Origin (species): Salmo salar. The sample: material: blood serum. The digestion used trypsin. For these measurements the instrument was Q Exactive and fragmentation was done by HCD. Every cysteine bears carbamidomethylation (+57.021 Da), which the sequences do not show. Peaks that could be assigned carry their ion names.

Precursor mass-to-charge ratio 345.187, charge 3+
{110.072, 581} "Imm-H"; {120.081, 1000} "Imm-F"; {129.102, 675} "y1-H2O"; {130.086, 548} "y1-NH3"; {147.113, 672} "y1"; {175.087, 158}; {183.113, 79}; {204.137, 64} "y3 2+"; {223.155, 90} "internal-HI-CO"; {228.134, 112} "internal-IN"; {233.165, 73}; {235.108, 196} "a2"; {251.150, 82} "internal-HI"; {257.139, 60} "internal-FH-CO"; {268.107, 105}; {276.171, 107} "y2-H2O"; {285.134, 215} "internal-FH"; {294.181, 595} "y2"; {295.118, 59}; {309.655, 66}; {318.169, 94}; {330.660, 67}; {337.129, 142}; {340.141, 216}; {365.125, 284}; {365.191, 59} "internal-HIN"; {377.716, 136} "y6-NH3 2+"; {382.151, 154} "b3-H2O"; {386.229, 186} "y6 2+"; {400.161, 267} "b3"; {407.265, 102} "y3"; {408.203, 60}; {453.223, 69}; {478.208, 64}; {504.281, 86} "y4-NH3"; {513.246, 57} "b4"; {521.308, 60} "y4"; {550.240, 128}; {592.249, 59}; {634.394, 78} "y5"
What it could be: {"DFHINLFK": "near certain"}
Mods: none; Monoisotopic mass: 1032.5393 Da; Share of listed intensity explained: 78%; Bonds covered: 6 of 7